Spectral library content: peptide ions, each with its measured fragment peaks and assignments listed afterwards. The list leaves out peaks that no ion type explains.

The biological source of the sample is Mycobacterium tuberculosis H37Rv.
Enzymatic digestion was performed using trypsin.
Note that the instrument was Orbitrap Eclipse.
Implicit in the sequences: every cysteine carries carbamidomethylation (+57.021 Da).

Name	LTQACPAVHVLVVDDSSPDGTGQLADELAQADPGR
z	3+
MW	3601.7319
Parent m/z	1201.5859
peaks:
329.19 : 1000 <y(3)>
1142.55 : 181 <y(11)>
1071.50 : 128 <y(10)>
714.36 : 123 <y(7)>
1255.62 : 99 <y(12)>
643.32 : 96 <y(6)>
956.48 : 96 <y(9)>
1190.63 : 92 <b(11)>
1289.71 : 83 <b(12)>
1077.55 : 75 <b(10)>
827.44 : 75 <y(8)>
1440.72 : 68 <y(14)>
175.12 : 60 <y(1)>
556.24 : 55 <internal-PDGTGQ>
444.22 : 55 <y(4)>
978.49 : 52 <b(9)>
515.26 : 48 <y(5)>
325.19 : 46 <b(3)-H2O>
905.94 : 42 <y(18)(2+)>
414.23 : 36 <b(4)>
343.20 : 35 <b(3)>
312.17 : 33 <y(3)-NH3>
617.38 : 31 <internal-PAVHVL>
230.11 : 27 <internal-TQ>
213.09 : 26 <internal-PD>
Estimated confidence: 99%